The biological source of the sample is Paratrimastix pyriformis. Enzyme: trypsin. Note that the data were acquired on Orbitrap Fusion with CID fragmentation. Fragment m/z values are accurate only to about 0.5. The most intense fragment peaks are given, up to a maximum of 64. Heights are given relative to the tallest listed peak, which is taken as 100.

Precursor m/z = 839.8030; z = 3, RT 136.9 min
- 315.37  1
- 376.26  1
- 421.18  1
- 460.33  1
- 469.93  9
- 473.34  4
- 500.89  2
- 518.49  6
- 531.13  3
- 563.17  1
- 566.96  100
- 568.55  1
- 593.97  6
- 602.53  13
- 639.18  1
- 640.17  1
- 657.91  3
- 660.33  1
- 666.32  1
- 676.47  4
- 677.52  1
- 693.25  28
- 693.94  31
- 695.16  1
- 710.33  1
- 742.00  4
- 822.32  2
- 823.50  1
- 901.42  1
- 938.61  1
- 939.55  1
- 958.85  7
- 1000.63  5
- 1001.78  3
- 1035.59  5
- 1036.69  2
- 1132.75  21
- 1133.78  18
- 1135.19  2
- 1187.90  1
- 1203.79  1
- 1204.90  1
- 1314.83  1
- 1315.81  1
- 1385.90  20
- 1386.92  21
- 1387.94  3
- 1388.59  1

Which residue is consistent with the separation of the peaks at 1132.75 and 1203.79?
The peaks are 71.04 apart, matching alanine (A) with residue mass 71.04.

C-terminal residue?
Lysine, written K.

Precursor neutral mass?
The expression (m/z − 1.00728) × 3 evaluates to 2516.387 Da.

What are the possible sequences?
(+229.16)-AFDIPQVWQAPPPPAAEPK(+229.16) (0.99)

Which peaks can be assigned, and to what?
y7^2+ = 469.93; y2 = 473.34; b7^2+ = 500.89; y8^2+ = 518.49; y9^2+ = 566.96; y3 or y10^2+ = 602.53; b4 = 676.47; b4 isotope = 677.52; b10^2+ = 693.25; b11^2+ = 742.00; b16^2+ = 958.85; b7 = 1000.63; b7 isotope = 1001.78; y9 = 1132.75; y9 isotope = 1133.78; y10 = 1203.79; y10 isotope = 1204.90; b10 = 1385.90; b10 isotope = 1386.92

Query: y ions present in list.
y2, y7, y8, y9 and y10.

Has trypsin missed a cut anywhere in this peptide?
Count: 0.